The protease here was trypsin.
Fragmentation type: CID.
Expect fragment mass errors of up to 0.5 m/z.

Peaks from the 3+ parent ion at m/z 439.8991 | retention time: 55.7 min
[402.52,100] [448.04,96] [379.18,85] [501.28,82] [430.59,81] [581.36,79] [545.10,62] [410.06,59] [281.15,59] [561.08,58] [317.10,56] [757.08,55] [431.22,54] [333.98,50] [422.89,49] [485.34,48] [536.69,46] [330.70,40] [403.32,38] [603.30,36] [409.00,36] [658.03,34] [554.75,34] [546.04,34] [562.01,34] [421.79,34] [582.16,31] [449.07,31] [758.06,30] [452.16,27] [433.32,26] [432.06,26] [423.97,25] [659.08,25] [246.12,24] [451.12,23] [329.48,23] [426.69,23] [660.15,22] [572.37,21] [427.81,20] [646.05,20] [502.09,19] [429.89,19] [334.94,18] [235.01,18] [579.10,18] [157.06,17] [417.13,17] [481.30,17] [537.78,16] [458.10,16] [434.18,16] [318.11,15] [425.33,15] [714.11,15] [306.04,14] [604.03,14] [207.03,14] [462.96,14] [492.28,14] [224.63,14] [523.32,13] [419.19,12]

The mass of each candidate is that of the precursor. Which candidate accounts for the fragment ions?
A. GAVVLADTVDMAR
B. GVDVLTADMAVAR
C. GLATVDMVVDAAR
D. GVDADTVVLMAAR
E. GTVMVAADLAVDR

GVDADTVVLMAAR (D). Counting the matched b and y ions gives 3 for A, 4 for B, 3 for C, 15 for D and 0 for E.

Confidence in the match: 0.99
Peak labels:
* 157.06 = b2 or y1-H2O
* 224.63 = y4^2
* 246.12 = y2
* 317.10 = y3
* 329.48 = b7^2
* 330.70 = y6^2
* 379.18 = b8^2
* 426.69 = b9-H2O^2
* 430.59 = y8^2
* 448.04 = y4
* 449.07 = y4 M+1
* 458.10 = b5
* 492.28 = b10-H2O^2
* 501.28 = b10^2
* 536.69 = b11^2
* 561.08 = y5
* 572.37 = b12^2 or y11-H2O^2
* 581.36 = y11^2
* 658.03 = b7
* 757.08 = b8
* 758.06 = b8 M+1